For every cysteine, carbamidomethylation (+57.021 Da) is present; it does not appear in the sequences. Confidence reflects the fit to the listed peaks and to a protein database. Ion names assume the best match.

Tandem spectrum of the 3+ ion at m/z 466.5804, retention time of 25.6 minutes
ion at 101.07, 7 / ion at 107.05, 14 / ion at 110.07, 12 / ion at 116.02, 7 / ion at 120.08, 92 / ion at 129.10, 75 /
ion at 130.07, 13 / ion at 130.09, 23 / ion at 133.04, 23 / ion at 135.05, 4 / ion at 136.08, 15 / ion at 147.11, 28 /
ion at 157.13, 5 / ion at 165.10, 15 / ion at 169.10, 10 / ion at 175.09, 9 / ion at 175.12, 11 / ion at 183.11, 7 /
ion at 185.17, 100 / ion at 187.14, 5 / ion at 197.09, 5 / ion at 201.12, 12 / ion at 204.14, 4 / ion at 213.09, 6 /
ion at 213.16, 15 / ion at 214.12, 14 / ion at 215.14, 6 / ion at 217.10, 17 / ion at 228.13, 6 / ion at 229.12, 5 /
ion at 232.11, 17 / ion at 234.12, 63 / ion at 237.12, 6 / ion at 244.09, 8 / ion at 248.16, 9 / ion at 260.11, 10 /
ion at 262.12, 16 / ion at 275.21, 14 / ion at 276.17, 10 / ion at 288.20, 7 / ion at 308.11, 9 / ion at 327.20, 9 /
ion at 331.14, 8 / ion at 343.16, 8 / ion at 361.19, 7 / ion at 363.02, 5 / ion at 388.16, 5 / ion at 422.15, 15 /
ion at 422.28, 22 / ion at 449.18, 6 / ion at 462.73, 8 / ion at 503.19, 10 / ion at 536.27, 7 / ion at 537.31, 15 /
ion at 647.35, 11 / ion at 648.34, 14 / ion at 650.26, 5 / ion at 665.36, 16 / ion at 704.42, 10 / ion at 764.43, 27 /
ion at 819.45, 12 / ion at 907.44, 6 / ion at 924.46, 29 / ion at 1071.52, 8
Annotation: y1 = 147.11, y2 = 275.21, y3 = 422.28, y4 = 537.31, y5 = 665.36, y6 = 764.43, y7 = 924.46, y7^2+ = 462.73, y8 = 1071.52, y8^2+ = 536.27, b2 = 213.16, b3 = 327.20, y1-H2O = 129.10, y1-NH3 = 130.09, y5-H2O = 647.35, y5-NH3 = 648.34, y7-NH3 = 907.44, a2 = 185.17, int(VN) = 214.12, int(VQ) = 228.13, int(CV-CO) = 232.11, int(NF-CO) = 234.12, int(QD) = 244.09, int(CV) = 260.11, int(NF) = 262.12, int(FK) = 276.17, int(FC) = 308.11, int(VQD) = 343.16, int(VNF) = 361.19, int(CVQ) = 388.16, int(NFC) = 422.15, int(CVQD) = 503.19, imm(Q) = 101.07, imm(F) = 120.08, imm(C(cam)) = 133.04
Proposed peptide: LVNFCVQDFKK
Probability correct: 99%
Alternatives: none found
Mods: only the fixed ones
Formula: C64H100N16O17S
Calculated monoisotopic mass: 1396.7173 Da
Precursor mass error: +1.5 ppm
Bonds covered: 9 of 10
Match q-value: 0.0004
Protein's organism: Plasmodium falciparum
Measured neutral mass: 1396.719 Da

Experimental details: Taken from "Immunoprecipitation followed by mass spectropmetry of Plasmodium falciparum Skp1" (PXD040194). The sample was prepared from Plasmodium falciparum 3D7. The proteins underwent trypsin digestion. The peptide ions were fragmented by HCD; the mass spectrometer was Q Exactive HF.